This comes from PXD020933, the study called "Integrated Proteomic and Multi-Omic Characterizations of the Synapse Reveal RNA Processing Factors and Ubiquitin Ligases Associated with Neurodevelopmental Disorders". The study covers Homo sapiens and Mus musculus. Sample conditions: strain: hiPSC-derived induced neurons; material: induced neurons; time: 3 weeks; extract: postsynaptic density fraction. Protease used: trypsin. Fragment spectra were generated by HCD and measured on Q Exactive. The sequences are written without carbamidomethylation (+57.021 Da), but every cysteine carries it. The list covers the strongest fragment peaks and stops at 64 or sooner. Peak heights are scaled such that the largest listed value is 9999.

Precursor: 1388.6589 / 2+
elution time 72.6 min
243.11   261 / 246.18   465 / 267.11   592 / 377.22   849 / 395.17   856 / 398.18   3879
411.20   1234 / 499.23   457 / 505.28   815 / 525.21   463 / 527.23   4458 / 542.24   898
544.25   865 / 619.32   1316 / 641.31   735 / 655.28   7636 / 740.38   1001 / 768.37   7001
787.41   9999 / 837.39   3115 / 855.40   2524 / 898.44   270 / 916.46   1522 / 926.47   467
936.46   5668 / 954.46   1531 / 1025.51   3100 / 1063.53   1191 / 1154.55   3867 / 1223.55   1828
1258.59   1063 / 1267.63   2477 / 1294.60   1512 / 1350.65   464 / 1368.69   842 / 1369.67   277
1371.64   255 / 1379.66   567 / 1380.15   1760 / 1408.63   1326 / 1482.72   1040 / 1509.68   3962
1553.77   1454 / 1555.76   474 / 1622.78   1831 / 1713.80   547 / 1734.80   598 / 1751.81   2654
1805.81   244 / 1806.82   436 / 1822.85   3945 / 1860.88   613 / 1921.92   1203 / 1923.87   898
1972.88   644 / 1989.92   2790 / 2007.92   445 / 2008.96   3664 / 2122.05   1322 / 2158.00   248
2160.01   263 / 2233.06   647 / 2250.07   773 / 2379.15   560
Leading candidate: (+26)-AYHEQLSVAEITNACFEPANQMVK [good, 90%]
Intensity explained: 96%
Backbone bonds with an ion: 20 of 23
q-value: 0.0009
Annotation:
y7 787.41
b5 655.28
b6 768.37
b8-H2O 936.46
b4 527.23
y13 1509.68
y16 1822.85
b3 398.18
b10 1154.55
y18 2008.96
b7-H2O 837.39
b9 1025.51
b17 1989.92
y15 1751.81
b7 855.40
b11 1267.63
y14 1622.78
y10 1223.55
prec-NH3²⁺ 1380.15
b8 954.46
y8 916.46
y11 1294.60
b14 1553.77
y12 1408.63
y19 2122.05
y5 619.32
int PANQ 411.20
y17 1921.92
y9 1063.53
y22²⁺ 1258.59
b13 1482.72
a6 740.38
int PANQM 542.24
int HEQ 395.17
y3 377.22
b12 1368.69
y4 505.28
y20 2250.07
int PANQMV 641.31
y20-NH3 2233.06
b17-NH3 1972.88
b16 1860.88
y15-NH3 1734.80
int HE 267.11
prec-H2O²⁺ 1379.66
y21 2379.15
b15 1713.80
a8 926.47
y2 246.18
a4 499.23
y16-NH3 13C 1806.82
y8-H2O 898.44
int NQ 243.11
b19 2158.00
y16-NH3 1805.81